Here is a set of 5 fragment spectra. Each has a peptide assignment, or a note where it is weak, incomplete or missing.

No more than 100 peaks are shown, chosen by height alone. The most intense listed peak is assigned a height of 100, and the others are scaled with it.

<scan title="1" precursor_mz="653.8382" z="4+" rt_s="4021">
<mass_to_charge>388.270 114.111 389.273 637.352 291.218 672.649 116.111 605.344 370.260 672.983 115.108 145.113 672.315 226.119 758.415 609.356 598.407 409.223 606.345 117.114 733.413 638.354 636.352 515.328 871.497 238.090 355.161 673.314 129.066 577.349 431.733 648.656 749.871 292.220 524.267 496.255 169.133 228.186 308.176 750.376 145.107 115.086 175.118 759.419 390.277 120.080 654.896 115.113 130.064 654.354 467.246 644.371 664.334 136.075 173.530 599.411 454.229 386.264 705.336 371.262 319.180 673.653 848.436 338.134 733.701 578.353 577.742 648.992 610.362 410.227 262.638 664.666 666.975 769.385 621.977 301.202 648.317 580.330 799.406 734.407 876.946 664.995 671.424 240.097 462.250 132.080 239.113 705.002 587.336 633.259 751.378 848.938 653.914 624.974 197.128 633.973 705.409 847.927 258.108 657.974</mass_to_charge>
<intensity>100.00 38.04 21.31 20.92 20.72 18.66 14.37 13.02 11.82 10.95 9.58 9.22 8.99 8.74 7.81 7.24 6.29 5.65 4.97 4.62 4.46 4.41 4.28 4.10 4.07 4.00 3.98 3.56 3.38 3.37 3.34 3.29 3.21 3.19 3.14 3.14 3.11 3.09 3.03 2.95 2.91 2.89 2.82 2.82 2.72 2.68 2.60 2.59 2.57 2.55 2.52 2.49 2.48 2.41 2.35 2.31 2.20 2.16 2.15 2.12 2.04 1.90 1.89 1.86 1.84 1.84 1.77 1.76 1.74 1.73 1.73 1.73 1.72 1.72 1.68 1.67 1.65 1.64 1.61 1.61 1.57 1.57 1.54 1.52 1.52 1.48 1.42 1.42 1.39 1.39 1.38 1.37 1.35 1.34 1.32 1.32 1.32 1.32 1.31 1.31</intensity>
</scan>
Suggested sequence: (itraq4)-YTPVQQGPVGVNVTYGGDPIPK(itraq4) and a potassium ion in place of a proton (+37.956 Da), position not fixed by the fragments
Est. probability: 0.90
Precursor neutral mass: 2611.324 Da
Fragment ions: {"114.11": "tag reporter", "115.11": "tag reporter", "115.11": "tag reporter", "116.11": "tag reporter", "117.11": "tag reporter", "136.08": "Y immonium", "169.13": "internal PV-CO", "197.13": "internal PV", "291.22": "y1", "292.22": "y1 isotope", "308.18": "b1", "370.26": "y2-H2O", "371.26": "y2-H2O isotope", "388.27": "y2", "389.27": "y2 isotope", "390.28": "y2 2nd isotope", "409.22": "b2", "410.23": "b2 isotope", "577.35": "a4", "578.35": "a4 isotope", "587.34": "b4-H2O", "598.41": "y4", "599.41": "y4 isotope", "605.34": "b4", "606.35": "b4 isotope", "705.41": "a5", "733.41": "b5", "749.87": "y13++", "750.38": "y13++ isotope", "799.41": "y14++", "847.93": "y15++", "848.44": "y15++ isotope", "848.94": "y15++ 2nd isotope"}

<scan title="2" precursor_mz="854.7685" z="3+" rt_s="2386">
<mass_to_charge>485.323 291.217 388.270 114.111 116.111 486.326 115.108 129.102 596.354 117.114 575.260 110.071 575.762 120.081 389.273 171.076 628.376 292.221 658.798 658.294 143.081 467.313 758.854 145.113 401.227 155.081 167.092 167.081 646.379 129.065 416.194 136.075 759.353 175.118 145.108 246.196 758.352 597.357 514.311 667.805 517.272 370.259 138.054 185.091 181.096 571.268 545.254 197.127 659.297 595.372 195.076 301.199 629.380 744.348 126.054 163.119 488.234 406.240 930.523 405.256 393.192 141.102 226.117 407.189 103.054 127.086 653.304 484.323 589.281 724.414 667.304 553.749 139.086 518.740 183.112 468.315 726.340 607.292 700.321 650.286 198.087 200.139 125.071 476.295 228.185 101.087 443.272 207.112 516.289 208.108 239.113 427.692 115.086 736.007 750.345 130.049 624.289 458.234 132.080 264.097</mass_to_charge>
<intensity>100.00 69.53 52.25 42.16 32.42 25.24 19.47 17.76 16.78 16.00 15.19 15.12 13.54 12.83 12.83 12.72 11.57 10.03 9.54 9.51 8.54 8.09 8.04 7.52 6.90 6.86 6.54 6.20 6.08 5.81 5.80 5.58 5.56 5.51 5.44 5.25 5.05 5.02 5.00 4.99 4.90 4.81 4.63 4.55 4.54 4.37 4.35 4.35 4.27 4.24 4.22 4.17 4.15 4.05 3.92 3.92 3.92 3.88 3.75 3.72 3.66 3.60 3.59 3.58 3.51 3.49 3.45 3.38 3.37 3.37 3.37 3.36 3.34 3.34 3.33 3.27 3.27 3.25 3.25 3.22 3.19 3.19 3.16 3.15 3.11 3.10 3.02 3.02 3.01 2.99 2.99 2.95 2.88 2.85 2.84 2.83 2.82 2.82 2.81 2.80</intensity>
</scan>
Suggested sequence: (itraq4)-METTHSFGNPSISVSTQQPPK(itraq4) isolated at M+1
Est. probability: 0.98
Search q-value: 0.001
Precursor neutral mass: 2561.284 Da (M+1 peak)
Fragment ions: {"110.07": "H immonium", "114.11": "tag reporter", "115.11": "tag reporter", "116.11": "tag reporter", "117.11": "tag reporter", "120.08": "F immonium", "167.08": "internal PS-H2O", "185.09": "internal PS", "226.12": "internal QP", "239.11": "internal TH", "291.22": "y1", "292.22": "y1 isotope", "370.26": "y2-H2O", "388.27": "y2", "389.27": "y2 isotope", "407.19": "b6-H2O++", "416.19": "b6++", "467.31": "y3-H2O", "468.32": "y3-H2O isotope", "485.32": "y3", "486.33": "y3 isotope", "488.23": "b3-H2O", "575.26": "b9++", "575.76": "b9++ isotope", "589.28": "b4-H2O", "595.37": "y4-H2O", "596.35": "y4-NH3", "597.36": "y4-NH3 isotope", "607.29": "b4", "658.29": "b11-H2O++", "658.80": "b11-NH3++", "659.30": "b11-NH3++ isotope", "667.30": "b11++", "667.81": "b11++ isotope", "724.41": "y5-NH3", "726.34": "b5-H2O", "744.35": "b5", "758.35": "b13-H2O++", "758.85": "b13-NH3++", "759.35": "b13-NH3++ isotope"}

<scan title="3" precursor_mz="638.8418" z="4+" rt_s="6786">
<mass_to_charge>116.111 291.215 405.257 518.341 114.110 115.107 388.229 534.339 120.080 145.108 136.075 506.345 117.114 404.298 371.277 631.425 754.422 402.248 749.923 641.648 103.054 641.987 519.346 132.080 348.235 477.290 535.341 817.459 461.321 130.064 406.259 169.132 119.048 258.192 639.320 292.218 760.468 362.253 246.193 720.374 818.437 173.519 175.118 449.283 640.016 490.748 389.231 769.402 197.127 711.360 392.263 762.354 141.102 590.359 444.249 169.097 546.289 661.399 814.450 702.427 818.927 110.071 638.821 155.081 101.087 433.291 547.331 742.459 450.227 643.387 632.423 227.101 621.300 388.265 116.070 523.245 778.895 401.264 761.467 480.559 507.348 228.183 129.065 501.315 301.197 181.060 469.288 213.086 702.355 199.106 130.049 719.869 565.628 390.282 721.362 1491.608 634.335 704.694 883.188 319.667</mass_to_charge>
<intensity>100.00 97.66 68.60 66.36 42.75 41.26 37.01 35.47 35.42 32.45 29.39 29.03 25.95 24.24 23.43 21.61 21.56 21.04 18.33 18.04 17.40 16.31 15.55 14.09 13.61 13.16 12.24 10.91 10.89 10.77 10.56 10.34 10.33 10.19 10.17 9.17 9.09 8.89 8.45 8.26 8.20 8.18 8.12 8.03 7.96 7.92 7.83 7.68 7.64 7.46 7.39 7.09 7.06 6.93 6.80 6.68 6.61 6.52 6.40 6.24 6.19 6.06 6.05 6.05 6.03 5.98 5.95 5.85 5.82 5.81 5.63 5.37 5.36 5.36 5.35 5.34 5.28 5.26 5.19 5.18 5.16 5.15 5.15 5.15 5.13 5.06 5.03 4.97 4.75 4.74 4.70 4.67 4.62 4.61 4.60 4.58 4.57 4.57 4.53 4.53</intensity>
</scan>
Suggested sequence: (itraq4)-LLYPADTPVGNDQLLEILNK(itraq4) with a calcium ion in place of two protons (+37.947 Da); the site is not settled
Est. probability: 0.90
Precursor neutral mass: 2551.338 Da
Fragment ions: {"114.11": "tag reporter", "115.11": "tag reporter", "116.11": "tag reporter", "117.11": "tag reporter", "136.08": "Y immonium", "141.10": "internal PA-CO", "145.11": "cleaved tag", "169.10": "internal PA", "169.13": "internal PV-CO", "197.13": "internal PV", "199.11": "internal TP", "258.19": "b1", "291.22": "y1", "292.22": "y1 isotope", "371.28": "b2", "388.23": "y2-NH3", "389.23": "y2-NH3 isotope", "405.26": "y2", "406.26": "y2 isotope", "501.32": "y3-NH3", "506.35": "a3", "507.35": "a3 isotope", "518.34": "y3", "519.35": "y3 isotope", "534.34": "b3", "535.34": "b3 isotope", "631.43": "y4", "632.42": "y4 isotope", "634.34": "y9++", "702.43": "b5", "711.36": "y11-NH3++", "719.87": "y11++", "742.46": "y5-H2O", "760.47": "y5", "761.47": "y5 isotope", "769.40": "y12++", "817.46": "b6"}

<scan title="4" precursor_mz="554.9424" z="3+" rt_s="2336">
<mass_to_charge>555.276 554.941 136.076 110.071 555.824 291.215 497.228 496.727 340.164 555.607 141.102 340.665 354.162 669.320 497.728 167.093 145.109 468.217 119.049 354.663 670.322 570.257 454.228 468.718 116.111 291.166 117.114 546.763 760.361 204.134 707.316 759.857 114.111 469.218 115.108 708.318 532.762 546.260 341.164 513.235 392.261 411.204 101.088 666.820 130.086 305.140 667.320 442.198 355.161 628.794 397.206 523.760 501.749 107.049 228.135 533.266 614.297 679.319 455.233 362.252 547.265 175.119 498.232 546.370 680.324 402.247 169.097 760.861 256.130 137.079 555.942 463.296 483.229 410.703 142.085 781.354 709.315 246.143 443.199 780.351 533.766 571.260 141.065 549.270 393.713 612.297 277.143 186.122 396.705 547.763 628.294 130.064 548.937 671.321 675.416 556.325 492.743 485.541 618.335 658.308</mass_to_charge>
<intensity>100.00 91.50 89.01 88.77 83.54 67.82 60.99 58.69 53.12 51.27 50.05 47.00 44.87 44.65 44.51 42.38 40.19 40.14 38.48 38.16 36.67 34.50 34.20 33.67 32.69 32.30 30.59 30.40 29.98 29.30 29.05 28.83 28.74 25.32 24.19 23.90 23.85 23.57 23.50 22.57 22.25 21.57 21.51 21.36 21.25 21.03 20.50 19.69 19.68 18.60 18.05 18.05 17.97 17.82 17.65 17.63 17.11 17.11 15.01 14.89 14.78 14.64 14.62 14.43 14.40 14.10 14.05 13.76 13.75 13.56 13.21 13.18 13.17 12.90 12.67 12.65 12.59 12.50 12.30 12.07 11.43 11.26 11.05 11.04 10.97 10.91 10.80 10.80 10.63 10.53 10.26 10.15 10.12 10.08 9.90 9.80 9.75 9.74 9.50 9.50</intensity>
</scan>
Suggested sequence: (itraq4)-WC(cam)AVSEH(cam)EATK(itraq4)
Est. probability: 0.30
Lower-ranked matches: (itraq4)-WC(cam)AVSEHE(cam)ATK(itraq4) 0.05
The peaks do not settle the modification site.
Precursor neutral mass: 1661.805 Da
Fragment ions, assuming the first: {"110.07": "H immonium", "114.11": "tag reporter", "115.11": "tag reporter", "116.11": "tag reporter", "117.11": "tag reporter", "145.11": "cleaved tag", "291.22": "y1", "392.26": "y2", "393.71": "y5++", "463.30": "y3", "492.74": "y7-H2O++", "501.75": "y7++", "548.94": "precursor-H2O+++", "549.27": "precursor-H2O+++ isotope", "554.94": "precursor+++", "555.28": "precursor+++ isotope", "555.61": "precursor+++ 2nd isotope", "555.94": "precursor+++ 3rd isotope", "658.31": "y10-NH3++", "666.82": "y10++", "667.32": "y10++ isotope"}

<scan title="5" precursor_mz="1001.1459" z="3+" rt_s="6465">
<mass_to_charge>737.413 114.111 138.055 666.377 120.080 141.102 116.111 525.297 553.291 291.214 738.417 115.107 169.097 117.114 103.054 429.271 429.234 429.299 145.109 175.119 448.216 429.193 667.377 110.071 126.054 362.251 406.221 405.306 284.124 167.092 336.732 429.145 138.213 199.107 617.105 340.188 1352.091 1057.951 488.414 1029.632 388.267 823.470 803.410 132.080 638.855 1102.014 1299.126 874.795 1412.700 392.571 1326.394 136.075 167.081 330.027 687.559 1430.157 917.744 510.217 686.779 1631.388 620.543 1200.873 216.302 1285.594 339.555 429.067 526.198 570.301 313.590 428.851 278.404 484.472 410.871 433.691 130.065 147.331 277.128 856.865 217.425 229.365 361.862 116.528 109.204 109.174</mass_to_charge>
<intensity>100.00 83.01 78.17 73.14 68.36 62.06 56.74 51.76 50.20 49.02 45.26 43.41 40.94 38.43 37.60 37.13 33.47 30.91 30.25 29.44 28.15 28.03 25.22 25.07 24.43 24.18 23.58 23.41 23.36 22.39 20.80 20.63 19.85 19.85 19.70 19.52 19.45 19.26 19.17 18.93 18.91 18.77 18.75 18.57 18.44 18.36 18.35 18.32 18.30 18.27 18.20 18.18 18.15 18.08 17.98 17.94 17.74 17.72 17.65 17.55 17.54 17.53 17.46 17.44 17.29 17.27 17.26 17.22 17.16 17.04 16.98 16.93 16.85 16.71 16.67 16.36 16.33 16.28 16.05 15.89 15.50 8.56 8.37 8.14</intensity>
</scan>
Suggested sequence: (itraq4)-FNFLAPELPAVSEFSTSETM(ox)GHSADR isolated at M+1
Est. probability: 0.50
Lower-ranked matches: (itraq4)-FNFLAPELP(ox)AVSEFSTSETMGHSADR isolated at M+1 0.10; (itraq4)-FNFLAP(ox)ELPAVSEFSTSETMGHSADR isolated at M+1 0.10
The peaks do not settle the modification site.
Precursor neutral mass: 3000.416 Da (M+1 peak)
Fragment ions, assuming the first: {"110.07": "H immonium", "114.11": "tag reporter", "115.11": "tag reporter", "116.11": "tag reporter", "117.11": "tag reporter", "120.08": "F immonium", "145.11": "cleaved tag", "175.12": "y1", "340.19": "internal PEL", "406.22": "b2", "448.22": "y4", "510.22": "y9++", "525.30": "a3", "553.29": "b3", "666.38": "b4", "667.38": "b4 isotope", "737.41": "b5", "738.42": "b5 isotope"}

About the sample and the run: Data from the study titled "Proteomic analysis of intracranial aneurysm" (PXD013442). Derived from Homo sapiens. The sample: material: brain vessel tissue; groups in itraq mix: control and three intracranial aneurysm subgroups (pooled). Enzymatic digestion was performed using trypsin. Fragment spectra were generated by HCD and measured on LTQ Orbitrap.